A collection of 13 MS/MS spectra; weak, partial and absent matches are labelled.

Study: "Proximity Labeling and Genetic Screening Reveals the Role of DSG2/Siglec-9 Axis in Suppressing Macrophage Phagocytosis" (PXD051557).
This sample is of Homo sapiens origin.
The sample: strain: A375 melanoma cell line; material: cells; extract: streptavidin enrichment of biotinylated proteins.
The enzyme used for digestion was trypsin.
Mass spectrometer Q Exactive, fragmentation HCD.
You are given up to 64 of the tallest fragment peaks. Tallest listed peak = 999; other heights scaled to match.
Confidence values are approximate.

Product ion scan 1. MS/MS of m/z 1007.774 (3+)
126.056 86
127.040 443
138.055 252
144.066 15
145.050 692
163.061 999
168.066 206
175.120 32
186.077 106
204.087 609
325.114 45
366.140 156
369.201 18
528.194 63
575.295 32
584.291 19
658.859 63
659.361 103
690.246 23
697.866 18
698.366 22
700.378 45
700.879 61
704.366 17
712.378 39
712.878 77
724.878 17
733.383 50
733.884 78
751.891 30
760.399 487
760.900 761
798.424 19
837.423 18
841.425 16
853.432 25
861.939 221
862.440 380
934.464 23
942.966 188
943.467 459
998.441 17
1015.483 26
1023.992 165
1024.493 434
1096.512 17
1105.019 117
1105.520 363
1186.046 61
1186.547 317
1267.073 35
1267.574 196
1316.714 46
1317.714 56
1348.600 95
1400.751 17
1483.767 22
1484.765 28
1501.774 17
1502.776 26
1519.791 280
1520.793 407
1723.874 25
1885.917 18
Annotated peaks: 175.12 (y1 +R), 369.20 (y3 +GH), 584.29 (y5 +SQ), 798.42 (y7 +TL), 943.47 (y8-H2O), 138.06 (HexNAc fragment), 144.07 (HexNAc fragment), 168.07 (HexNAc-2H2O), 186.08 (HexNAc-H2O), 204.09 (HexNAc), 366.14 (HexHexNAc), 528.19 (Hex2HexNAc), 658.86 (Y0²⁺), 760.40 (Y1²⁺), 861.94 (Y2²⁺), 942.97 (Y3²⁺), 1023.99 (Y4²⁺), 1105.02 (Y5²⁺), 1316.71 (Y0), 1519.79 (Y1), 659.36 (Y0²⁺ 13C), 760.90 (Y1²⁺ 13C), 862.44 (Y2²⁺ 13C), 1024.49 (Y4²⁺ 13C), 1105.52 (Y5²⁺ 13C), 1317.71 (Y0 13C), 1520.79 (Y1 13C)
Likeliest peptide: KLN(HexNAc2Hex8)YTLSQGHR with an M+2 precursor
Assignment confidence: 90%
Could also be: none
Mods: an N-glycan of composition HexNAc2Hex8 on N3
Cleavages seen: 4 of 10
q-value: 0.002
Organism: Homo sapiens
Residues the ladder does not order: K1-Y4, T5-L6, S7-Q8, G9-H10

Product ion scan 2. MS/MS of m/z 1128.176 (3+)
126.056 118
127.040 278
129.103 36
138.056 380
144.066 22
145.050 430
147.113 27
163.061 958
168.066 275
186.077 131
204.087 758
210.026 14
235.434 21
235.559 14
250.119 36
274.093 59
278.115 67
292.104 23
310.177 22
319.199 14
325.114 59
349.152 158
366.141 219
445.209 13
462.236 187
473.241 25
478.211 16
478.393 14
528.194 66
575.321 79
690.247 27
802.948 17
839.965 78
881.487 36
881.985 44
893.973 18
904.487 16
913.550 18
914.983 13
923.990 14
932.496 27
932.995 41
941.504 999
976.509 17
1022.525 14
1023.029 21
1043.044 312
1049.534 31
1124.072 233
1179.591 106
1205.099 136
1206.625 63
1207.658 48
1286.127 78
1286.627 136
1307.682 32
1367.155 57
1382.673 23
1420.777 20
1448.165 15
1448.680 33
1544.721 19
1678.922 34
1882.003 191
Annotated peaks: 147.11 (y1 +K), 319.20 (y3 +TA), 976.51 (y9), 278.12 (b2 +NY), 349.15 (b3 +A), 462.24 (b4 +I), 575.32 (b5 +I), 913.55 (b8 +KPI), 129.10 (y1-H2O), 445.21 (b4-NH3), 250.12 (a2), 138.06 (HexNAc fragment), 144.07 (HexNAc fragment), 168.07 (HexNAc-2H2O), 186.08 (HexNAc-H2O), 204.09 (HexNAc), 366.14 (HexHexNAc), 528.19 (Hex2HexNAc), 839.97 (Y0²⁺), 941.50 (Y1²⁺), 1043.04 (Y2²⁺), 1124.07 (Y3²⁺), 1205.10 (Y4²⁺), 1286.13 (Y5²⁺), 1678.92 (Y0), 1882.00 (Y1), 1286.63 (Y5²⁺ 13C)
Likeliest peptide: NYAIIKPIGFNETAK with an N-glycan of about 1703 Da, composition not settled, taking the precursor as the M+1 isotope peak
Assignment confidence: 90%
Could also be: none

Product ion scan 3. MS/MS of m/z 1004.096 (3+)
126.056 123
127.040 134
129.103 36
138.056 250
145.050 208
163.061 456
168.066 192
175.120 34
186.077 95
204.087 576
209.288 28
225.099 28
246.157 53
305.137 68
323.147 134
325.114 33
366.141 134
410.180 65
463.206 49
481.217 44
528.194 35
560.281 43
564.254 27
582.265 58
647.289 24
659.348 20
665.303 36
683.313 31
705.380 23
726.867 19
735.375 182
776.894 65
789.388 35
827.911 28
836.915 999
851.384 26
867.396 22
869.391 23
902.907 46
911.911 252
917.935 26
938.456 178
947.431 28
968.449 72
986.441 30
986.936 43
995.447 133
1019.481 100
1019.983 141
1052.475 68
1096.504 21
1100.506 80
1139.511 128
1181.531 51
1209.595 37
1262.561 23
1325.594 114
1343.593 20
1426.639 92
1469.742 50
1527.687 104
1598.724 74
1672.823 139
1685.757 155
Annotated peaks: 968.45 (b8), 1096.50 (b10 +GA), 1209.60 (b11 +L), 129.10 (y1-H2O), 138.06 (HexNAc fragment), 168.07 (HexNAc-2H2O), 186.08 (HexNAc-H2O), 204.09 (HexNAc), 366.14 (HexHexNAc), 528.19 (Hex2HexNAc), 735.38 (Y0²⁺), 836.92 (Y1²⁺), 938.46 (Y2²⁺), 1019.48 (Y3²⁺), 1100.51 (Y4²⁺), 1181.53 (Y5²⁺), 1469.74 (Y0), 1672.82 (Y1), 1019.98 (Y3²⁺ 13C)
Likeliest peptide: GRDIYTFDGALN(HexNAc2Hex7)K
Assignment confidence: 90%
Could also be: none
Mods: an N-glycan of composition HexNAc2Hex7 on N12
Cleavages seen: 3 of 12
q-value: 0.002
Organism: Homo sapiens
Residues the ladder does not order: G1-D8, G9-A10, N12-K13

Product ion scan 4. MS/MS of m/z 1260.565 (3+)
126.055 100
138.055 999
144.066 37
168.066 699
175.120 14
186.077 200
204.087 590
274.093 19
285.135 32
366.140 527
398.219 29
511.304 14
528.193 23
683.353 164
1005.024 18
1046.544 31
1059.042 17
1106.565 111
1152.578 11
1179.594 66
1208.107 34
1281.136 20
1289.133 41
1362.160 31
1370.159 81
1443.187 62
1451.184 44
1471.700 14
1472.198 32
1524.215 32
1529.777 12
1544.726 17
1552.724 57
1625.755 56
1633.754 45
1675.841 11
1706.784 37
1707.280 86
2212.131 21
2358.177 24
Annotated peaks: 175.12 (y1 +R), 285.14 (b2 +FH), 398.22 (b3 +L), 511.30 (b4 +L), 683.35 (b6 +GD), 138.06 (HexNAc fragment), 144.07 (HexNAc fragment), 168.07 (HexNAc-2H2O), 186.08 (HexNAc-H2O), 204.09 (HexNAc), 366.14 (HexHexNAc), 528.19 (Hex2HexNAc), 1005.02 (Y0²⁺), 1106.57 (Y1²⁺), 1179.59 (Y1+Fuc²⁺), 1208.11 (Y2²⁺), 1281.14 (Y2+Fuc²⁺), 1289.13 (Y3²⁺), 1370.16 (Y4²⁺), 1451.18 (Y5²⁺), 2212.13 (Y1), 2358.18 (Y1+Fuc)
Likeliest peptide: FHLLGDPHTKN(HexNAc4Hex5Fuc1)C(cam)TLSIR with an M+2 precursor
Assignment confidence: 90%
Could also be: none
Mods: an N-glycan of composition HexNAc4Hex5Fuc1 on N11 and carbamidomethylation on C12
Cleavages seen: 5 of 16
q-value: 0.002
Organism: Homo sapiens
Residues the ladder does not order: F1-H2, G5-D6, P7-I16

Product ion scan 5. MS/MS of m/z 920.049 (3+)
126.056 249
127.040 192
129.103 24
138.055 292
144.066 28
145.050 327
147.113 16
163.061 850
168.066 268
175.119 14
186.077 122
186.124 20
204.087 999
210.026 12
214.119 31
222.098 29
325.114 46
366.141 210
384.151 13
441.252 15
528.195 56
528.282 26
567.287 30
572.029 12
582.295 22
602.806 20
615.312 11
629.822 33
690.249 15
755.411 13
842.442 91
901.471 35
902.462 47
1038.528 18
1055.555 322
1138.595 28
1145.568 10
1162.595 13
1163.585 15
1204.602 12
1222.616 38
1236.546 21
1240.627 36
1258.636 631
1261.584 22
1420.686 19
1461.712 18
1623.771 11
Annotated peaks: 147.11 (y1 +K), 441.25 (y3 +FF), 755.41 (y6 +TNV), 842.44 (y7 +S), 214.12 (b2 +NV), 615.31 (b6), 129.10 (y1-H2O), 186.12 (a2), 138.06 (HexNAc fragment), 144.07 (HexNAc fragment), 168.07 (HexNAc-2H2O), 186.08 (HexNAc-H2O), 204.09 (HexNAc), 366.14 (HexHexNAc), 528.20 (Hex2HexNAc), 528.28 (Y0²⁺), 629.82 (Y1²⁺), 1055.56 (Y0), 1258.64 (Y1), 1461.71 (Y2), 1623.77 (Y3)
Likeliest peptide: N(HexNAc2Hex8)VSTNVFFK
Assignment confidence: 90%
Could also be: none
Mods: an N-glycan of composition HexNAc2Hex8 on N1
Cleavages seen: 4 of 8
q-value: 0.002
Organism: Homo sapiens
Residues the ladder does not order: N1-V2, T4-V6

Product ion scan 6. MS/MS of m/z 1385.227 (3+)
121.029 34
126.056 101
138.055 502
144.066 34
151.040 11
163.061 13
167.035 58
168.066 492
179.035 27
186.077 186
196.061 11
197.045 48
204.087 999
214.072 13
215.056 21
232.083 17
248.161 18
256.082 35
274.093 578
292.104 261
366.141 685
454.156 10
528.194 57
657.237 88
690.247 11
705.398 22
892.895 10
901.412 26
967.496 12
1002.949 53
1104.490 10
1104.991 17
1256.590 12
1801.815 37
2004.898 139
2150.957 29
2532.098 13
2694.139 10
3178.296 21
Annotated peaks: 248.16 (y2 +TK), 705.40 (y6), 967.50 (y8 +FD), 1256.59 (y11 +SSD), 138.06 (HexNAc fragment), 144.07 (HexNAc fragment), 168.07 (HexNAc-2H2O), 186.08 (HexNAc-H2O), 204.09 (HexNAc), 274.09 (NeuAc-H2O), 292.10 (NeuAc), 366.14 (HexHexNAc), 528.19 (Hex2HexNAc), 657.24 (HexHexNAcNeuAc), 901.41 (Y0²⁺), 1002.95 (Y1²⁺), 1104.49 (Y2²⁺), 1801.82 (Y0), 2004.90 (Y1), 2150.96 (Y1+Fuc), 2532.10 (Y4), 2694.14 (Y5), 1104.99 (Y2²⁺ 13C)
Likeliest peptide: TAVN(HexNAc4Hex5Fuc1NeuAc2)C(cam)SSDFDAC(cam)LITK with an M+1 precursor
Assignment confidence: 90%
Could also be: none
Mods: an N-glycan of composition HexNAc4Hex5Fuc1NeuAc2 on N4, carbamidomethylation on C5 and carbamidomethylation on C12
Cleavages seen: 4 of 15
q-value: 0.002
Organism: Homo sapiens
Residues the ladder does not order: T1-C5, S6-D8, F9-D10, A11-I14, T15-K16

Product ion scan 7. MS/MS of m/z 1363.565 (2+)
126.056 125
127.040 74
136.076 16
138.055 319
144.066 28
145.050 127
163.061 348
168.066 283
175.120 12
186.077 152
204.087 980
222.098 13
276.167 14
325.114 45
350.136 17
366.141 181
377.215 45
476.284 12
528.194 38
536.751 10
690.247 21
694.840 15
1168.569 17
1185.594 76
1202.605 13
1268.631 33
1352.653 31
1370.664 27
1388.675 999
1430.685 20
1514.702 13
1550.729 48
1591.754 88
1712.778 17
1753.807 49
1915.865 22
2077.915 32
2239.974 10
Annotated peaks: 175.12 (y1 +R), 276.17 (y2 +T), 377.22 (y3 +T), 476.28 (y4 +V), 350.14 (b3 +GEY), 138.06 (HexNAc fragment), 144.07 (HexNAc fragment), 168.07 (HexNAc-2H2O), 186.08 (HexNAc-H2O), 204.09 (HexNAc), 366.14 (HexHexNAc), 528.19 (Hex2HexNAc), 694.84 (Y1²⁺), 1185.59 (Y0), 1388.68 (Y1), 1591.75 (Y2), 1753.81 (Y3), 1915.87 (Y4), 2077.92 (Y5), 136.08 (Y immonium)
Likeliest peptide: GEYFVN(HexNAc2Hex7)VTTR
Assignment confidence: 90%
Could also be: none
Mods: an N-glycan of composition HexNAc2Hex7 on N6
Cleavages seen: 5 of 9
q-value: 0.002
Organism: Homo sapiens
Residues the ladder does not order: G1-Y3, F4-N6

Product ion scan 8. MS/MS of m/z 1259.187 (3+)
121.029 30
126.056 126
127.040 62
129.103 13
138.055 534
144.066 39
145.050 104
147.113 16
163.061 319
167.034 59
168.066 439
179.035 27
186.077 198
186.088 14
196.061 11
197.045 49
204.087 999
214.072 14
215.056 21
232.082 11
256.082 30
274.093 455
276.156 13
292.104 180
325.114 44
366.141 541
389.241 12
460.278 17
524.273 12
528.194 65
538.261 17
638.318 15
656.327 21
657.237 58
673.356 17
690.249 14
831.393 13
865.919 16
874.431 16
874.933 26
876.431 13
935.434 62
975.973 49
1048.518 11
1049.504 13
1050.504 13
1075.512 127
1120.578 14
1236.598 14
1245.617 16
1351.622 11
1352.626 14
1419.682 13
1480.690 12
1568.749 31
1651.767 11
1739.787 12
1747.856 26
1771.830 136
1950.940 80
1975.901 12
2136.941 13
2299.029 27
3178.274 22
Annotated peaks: 147.11 (y1 +K), 276.16 (y2 +E), 524.27 (y4 +TF), 831.39 (y7 +GSY), 1075.51 (y9 +PF), 538.26 (y9²⁺), 1245.62 (y11 +GL), 1419.68 (y13 +SS), 673.36 (b7), 129.10 (y1-H2O), 656.33 (b7-NH3), 138.06 (HexNAc fragment), 144.07 (HexNAc fragment), 168.07 (HexNAc-2H2O), 186.08 (HexNAc-H2O), 204.09 (HexNAc), 366.14 (HexHexNAc), 528.19 (Hex2HexNAc), 874.43 (Y0²⁺), 975.97 (Y1²⁺), 1747.86 (Y0), 1950.94 (Y1), 874.93 (Y0²⁺ 13C)
Likeliest peptide: TLNSSGLPFGSYTFEK plus an N-glycan near 2027 Da; its composition is open, taking the precursor as the M+1 isotope peak
Assignment confidence: 90%
Could also be: none

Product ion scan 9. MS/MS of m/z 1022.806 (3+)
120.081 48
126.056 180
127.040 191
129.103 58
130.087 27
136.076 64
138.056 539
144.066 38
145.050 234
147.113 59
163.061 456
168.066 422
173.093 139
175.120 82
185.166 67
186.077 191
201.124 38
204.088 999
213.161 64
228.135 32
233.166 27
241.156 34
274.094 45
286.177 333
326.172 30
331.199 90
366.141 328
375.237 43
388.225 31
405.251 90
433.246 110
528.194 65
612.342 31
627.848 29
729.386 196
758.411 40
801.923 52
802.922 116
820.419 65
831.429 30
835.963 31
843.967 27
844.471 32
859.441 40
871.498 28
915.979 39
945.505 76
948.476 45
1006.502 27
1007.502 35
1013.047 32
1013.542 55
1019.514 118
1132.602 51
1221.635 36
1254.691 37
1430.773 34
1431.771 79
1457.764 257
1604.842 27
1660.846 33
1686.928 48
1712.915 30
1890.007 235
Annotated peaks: 175.12 (y1 +R), 375.24 (y3 +SL), 1254.69 (y12), 627.85 (y12²⁺), 173.09 (b2 +TA), 286.18 (b3 +L), 433.25 (b4 +F), 758.41 (b7 +PDL), 871.50 (b8 +L), 405.25 (a4), 138.06 (HexNAc fragment), 144.07 (HexNAc fragment), 168.07 (HexNAc-2H2O), 186.08 (HexNAc-H2O), 204.09 (HexNAc), 366.14 (HexHexNAc), 528.19 (Hex2HexNAc), 843.97 (Y0²⁺), 945.51 (Y1²⁺), 1686.93 (Y0), 1890.01 (Y1), 201.12 (internal-SL), 326.17 (internal-PDL), 120.08 (F immonium), 844.47 (Y0²⁺ 13C)
Likeliest peptide: TALFPDLLAQGN(HexNAc2Hex6)ASLR with an M+1 precursor
Assignment confidence: 90%
Could also be: none
Mods: an N-glycan of composition HexNAc2Hex6 on N12
Cleavages seen: 7 of 15
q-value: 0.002
Organism: Homo sapiens
Residues the ladder does not order: T1-A2, P5-L7, A9-A13, S14-L15

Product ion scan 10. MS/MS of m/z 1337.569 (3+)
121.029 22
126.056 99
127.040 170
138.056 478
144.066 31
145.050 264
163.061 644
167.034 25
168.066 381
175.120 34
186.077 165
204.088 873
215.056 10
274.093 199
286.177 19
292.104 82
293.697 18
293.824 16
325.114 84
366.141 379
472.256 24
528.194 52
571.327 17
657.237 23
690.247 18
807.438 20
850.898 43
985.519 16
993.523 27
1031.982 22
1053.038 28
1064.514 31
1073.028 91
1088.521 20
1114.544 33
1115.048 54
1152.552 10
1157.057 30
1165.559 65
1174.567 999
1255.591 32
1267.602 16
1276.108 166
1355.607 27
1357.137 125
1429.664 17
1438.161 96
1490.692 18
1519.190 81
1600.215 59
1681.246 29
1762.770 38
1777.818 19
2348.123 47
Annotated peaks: 175.12 (y1 +R), 286.18 (b3 +TAL), 472.26 (b4 +W), 571.33 (b5 +V), 1355.61 (b12), 138.06 (HexNAc fragment), 144.07 (HexNAc fragment), 168.07 (HexNAc-2H2O), 186.08 (HexNAc-H2O), 204.09 (HexNAc), 366.14 (HexHexNAc), 528.19 (Hex2HexNAc), 1073.03 (Y0²⁺), 1174.57 (Y1²⁺), 1276.11 (Y2²⁺), 1357.14 (Y3²⁺), 1438.16 (Y4²⁺), 1519.19 (Y5²⁺), 2348.12 (Y1)
Likeliest peptide: TALWVATDHNMDNTSTVLR with an N-glycan of about 1865 Da, composition not settled, taking the precursor as the M+1 isotope peak
Assignment confidence: 90%
Could also be: none

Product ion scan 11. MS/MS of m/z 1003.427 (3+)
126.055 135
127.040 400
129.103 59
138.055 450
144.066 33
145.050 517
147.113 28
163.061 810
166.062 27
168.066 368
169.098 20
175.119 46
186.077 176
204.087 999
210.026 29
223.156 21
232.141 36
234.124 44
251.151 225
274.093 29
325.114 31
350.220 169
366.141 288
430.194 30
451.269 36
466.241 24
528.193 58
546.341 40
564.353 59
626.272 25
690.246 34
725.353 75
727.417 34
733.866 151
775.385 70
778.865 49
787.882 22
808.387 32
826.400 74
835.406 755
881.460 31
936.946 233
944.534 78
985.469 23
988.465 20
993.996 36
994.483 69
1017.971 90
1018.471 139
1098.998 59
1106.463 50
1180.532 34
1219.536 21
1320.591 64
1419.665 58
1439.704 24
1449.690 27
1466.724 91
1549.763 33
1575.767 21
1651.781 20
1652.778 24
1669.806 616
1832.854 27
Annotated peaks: 175.12 (y1 +R), 232.14 (y2 +G), 466.24 (y4 +SF), 626.27 (y5 +C(cam)), 251.15 (b2 +LH), 350.22 (b3 +V), 451.27 (b4 +T), 564.35 (b5 +L), 727.42 (b6 +Y), 546.34 (b5-H2O), 223.16 (a2), 138.06 (HexNAc fragment), 144.07 (HexNAc fragment), 168.07 (HexNAc-2H2O), 186.08 (HexNAc-H2O), 204.09 (HexNAc), 366.14 (HexHexNAc), 528.19 (Hex2HexNAc), 733.87 (Y0²⁺), 835.41 (Y1²⁺), 936.95 (Y2²⁺), 1017.97 (Y3²⁺), 1099.00 (Y4²⁺), 1466.72 (Y0), 1669.81 (Y1), 1018.47 (Y3²⁺ 13C)
Likeliest peptide: LHVTLYN(HexNAc2Hex7)C(cam)SFGR with an M+1 precursor
Assignment confidence: 90%
Could also be: none
Mods: an N-glycan of composition HexNAc2Hex7 on N7 and carbamidomethylation on C8
Cleavages seen: 9 of 11
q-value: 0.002
Organism: Homo sapiens
Residues the ladder does not order: L1-H2, S9-F10

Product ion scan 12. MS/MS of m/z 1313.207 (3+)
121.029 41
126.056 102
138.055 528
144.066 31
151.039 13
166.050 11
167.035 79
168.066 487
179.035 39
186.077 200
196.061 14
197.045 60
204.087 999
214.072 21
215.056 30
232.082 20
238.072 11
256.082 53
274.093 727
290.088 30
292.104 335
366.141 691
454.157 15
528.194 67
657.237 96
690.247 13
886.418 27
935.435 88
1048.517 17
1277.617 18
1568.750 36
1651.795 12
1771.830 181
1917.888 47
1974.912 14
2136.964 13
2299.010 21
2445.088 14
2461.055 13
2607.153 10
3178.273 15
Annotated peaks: no ion series assigned
Likeliest peptide: unknown

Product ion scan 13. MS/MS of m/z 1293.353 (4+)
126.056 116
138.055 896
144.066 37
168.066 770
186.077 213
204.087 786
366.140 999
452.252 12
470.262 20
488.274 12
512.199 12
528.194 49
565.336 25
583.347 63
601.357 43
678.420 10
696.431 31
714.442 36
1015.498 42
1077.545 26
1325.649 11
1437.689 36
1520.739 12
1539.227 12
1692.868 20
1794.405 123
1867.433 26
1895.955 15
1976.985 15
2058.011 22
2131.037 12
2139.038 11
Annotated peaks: no ion series assigned
Likeliest peptide: none found